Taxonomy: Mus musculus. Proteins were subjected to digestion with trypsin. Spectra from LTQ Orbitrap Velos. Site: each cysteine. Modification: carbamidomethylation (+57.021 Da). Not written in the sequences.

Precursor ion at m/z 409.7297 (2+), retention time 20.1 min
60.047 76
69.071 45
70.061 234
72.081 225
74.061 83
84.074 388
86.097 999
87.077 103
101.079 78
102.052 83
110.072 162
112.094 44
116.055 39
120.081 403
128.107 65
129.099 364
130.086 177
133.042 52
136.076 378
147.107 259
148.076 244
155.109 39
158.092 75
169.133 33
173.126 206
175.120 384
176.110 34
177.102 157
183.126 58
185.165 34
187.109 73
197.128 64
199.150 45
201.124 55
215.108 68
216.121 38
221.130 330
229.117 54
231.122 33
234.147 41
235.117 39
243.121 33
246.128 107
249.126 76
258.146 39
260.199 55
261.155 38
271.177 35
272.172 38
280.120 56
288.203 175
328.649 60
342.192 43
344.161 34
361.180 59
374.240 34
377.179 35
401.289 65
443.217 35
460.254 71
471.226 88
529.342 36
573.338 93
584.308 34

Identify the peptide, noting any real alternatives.
SLGCLLR (highly likely)

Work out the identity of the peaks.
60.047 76 [?]
69.071 45 [?]
70.061 234 [?]
72.081 225 [?]
74.061 83 [?]
84.074 388 [?]
86.097 999 [immonium L/I]
87.077 103 [?]
101.079 78 [?]
102.052 83 [?]
110.072 162 [?]
112.094 44 [?]
116.055 39 [?]
120.081 403 [?]
128.107 65 [?]
129.099 364 [?]
130.086 177 [?]
133.042 52 [immonium C(cam)]
136.076 378 [?]
147.107 259 [?]
148.076 244 [?]
155.109 39 [?]
158.092 75 [y1-NH3]
169.133 33 [?]
173.126 206 [?]
175.120 384 [y1]
176.110 34 [?]
177.102 157 [?]
183.126 58 [?]
185.165 34 [?]
187.109 73 [?]
197.128 64 [?]
199.150 45 [?]
201.124 55 [b2]
215.108 68 [?]
216.121 38 [?]
221.130 330 [?]
229.117 54 [?]
231.122 33 [?]
234.147 41 [?]
235.117 39 [?]
243.121 33 [?]
246.128 107 [?]
249.126 76 [?]
258.146 39 [b3]
260.199 55 [?]
261.155 38 [?]
271.177 35 [y2-NH3]
272.172 38 [?]
280.120 56 [?]
288.203 175 [y2]
328.649 60 [?]
342.192 43 [?]
344.161 34 [?]
361.180 59 [?]
374.240 34 [?]
377.179 35 [?]
401.289 65 [y3]
443.217 35 [?]
460.254 71 [?]
471.226 88 [?]
529.342 36 [?]
573.338 93 [?]
584.308 34 [?]